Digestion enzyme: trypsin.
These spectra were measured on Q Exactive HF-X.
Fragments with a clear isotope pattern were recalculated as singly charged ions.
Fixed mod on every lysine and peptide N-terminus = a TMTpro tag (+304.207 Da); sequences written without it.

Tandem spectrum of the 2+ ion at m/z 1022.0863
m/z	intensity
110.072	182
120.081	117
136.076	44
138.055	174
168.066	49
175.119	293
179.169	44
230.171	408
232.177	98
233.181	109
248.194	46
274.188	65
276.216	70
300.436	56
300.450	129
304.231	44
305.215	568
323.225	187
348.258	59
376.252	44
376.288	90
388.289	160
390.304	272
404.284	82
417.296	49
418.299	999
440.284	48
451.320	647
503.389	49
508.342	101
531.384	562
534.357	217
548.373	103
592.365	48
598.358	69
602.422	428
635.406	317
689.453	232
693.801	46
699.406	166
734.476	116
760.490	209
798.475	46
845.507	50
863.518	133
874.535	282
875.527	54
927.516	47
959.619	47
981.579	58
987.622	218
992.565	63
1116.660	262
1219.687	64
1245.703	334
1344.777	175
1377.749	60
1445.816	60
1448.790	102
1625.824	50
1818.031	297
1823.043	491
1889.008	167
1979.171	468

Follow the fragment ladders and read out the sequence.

Neutral mass 2042.158 Da (precursor m/z 1022.0863, 2+).

Here is the y series, read from the C-terminus and starting from water plus a proton (19.018):
y1 451.320: +432.302 = K(+304.21)
y2 598.358: +147.038 = M(+15.99)
y3 699.406: +101.048 = T
y4 798.475: +99.069 = V
y5 927.516: +129.041 = E
The gap from the last y ion to the whole peptide (MH+) is 1115.65, which corresponds to a gap of unknown composition

b-ion series, N-terminus onward, starting at 1.007 (a proton):
b1 418.299: +417.292 = L/I with the terminal +304.21
b2 531.384: +113.085 = L/I
b3 602.422: +71.038 = A
b4 689.453: +87.031 = S
b5 760.490: +71.037 = A
b6 874.535: +114.045 = N
b7 987.622: +113.087 = L/I
b8 1116.660: +129.038 = E
b9 1245.703: +129.043 = E
b10 1344.777: +99.074 = V
b11 1445.816: +101.039 = T
From the final b ion to the full peptide (MH+, water subtracted): 579.34 = possibly K(+304.21) + M(+15.99) (order not shown)

The peptide matched here is LLASANLEEVTM[+15.9949]K; its mass is calculated as 2042.158 Da. Caveat: nothing in these steps tells L from I.

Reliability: secure
Identified fragments: 451.320: y1+, 598.358: y2+, 699.406: y3+, 798.475: y4+, 927.516: y5+, 418.299: b1+, 531.384: b2+, 602.422: b3+, 689.453: b4+, 760.490: b5+, 874.535: b6+, 987.622: b7+, 1116.660: b8+, 1245.703: b9+, 1344.777: b10+, 1445.816: b11+, 534.357: y2-CH4SO+, 635.406: y3-CH4SO+, 734.476: y4-CH4SO+, 863.518: y5-CH4SO+, 992.565: y6-CH4SO+, 1219.687: y8-CH4SO+, 1448.790: y11-CH4SO+, 390.304: a1+, 503.389: a2+, 959.619: a7+, 305.215: tag ion